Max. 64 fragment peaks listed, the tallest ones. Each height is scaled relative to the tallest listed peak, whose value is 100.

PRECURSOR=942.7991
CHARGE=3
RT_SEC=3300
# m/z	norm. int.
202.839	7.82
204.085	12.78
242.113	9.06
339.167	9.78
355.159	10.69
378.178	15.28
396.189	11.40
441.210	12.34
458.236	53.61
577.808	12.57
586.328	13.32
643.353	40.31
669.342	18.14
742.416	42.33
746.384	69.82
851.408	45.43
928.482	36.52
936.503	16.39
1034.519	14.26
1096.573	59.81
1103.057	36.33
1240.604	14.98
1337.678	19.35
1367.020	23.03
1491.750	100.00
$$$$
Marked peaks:
458.236	y4
586.328	y5 +K
643.353	y6 +G
742.416	y7 +V
928.482	y9 +GE
1096.573	y11 +PA
1337.678	y14 +PSG
669.342	y14^2
1491.750	y16 +PG
746.384	y16^2
441.210	y4-NH3
242.113	int. GPS
339.167	int. PGPS
355.159	int. PAGE
396.189	int. QGPP(ox)
Best match: GEQGPP(ox)GPPGFQGLPGPSGPAGEVGKPGER (prob. 0.20); alternatively GEQGPPGPP(ox)GFQGLPGPSGPAGEVGKPGER (prob. 0.20)
Localization is not certain.
Observed mass: 2825.375 Da

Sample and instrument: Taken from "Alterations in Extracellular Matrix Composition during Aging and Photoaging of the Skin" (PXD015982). The sample derives from Homo sapiens. Proteolysis was carried out with trypsin. MS instrument: LTQ Orbitrap Velos.